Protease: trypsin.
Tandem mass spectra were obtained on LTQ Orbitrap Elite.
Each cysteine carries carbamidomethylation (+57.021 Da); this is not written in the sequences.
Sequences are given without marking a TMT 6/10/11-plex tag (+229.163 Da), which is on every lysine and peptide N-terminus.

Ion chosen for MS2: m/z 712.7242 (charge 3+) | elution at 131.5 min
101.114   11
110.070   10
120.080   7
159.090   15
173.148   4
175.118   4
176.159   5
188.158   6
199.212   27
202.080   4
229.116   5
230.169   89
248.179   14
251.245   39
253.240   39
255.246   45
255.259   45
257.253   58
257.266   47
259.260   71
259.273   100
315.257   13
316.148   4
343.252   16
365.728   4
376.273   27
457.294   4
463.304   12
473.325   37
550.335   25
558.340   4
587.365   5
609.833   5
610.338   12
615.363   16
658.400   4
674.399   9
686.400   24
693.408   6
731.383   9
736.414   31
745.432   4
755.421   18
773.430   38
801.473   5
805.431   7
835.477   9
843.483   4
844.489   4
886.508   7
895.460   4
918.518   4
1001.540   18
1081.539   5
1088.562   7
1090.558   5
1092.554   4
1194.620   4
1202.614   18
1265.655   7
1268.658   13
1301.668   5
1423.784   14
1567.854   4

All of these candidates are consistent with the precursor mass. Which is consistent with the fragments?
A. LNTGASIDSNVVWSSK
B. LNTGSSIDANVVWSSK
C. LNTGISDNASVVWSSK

A
Compare the matched b and y ions: 16 for A, 12 for B and 11 for C.

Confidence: 0.99
Fragment assignments: [(159.090, "Imm-W"), (230.169, "tag ion"), (315.257, "a1"), (316.148, "SID internal"), (343.252, "b1"), (376.273, "y1"), (457.294, "b2"), (463.304, "y2"), (550.335, "y3"), (558.340, "b3"), (587.365, "a4"), (615.363, "b4"), (658.400, "a5"), (686.400, "b5"), (736.414, "y4"), (745.432, "a6"), (755.421, "b6-H2O"), (773.430, "b6"), (835.477, "y5"), (886.508, "b7"), (1001.540, "b8"), (1088.562, "b9"), (1202.614, "b10"), (1301.668, "b11")]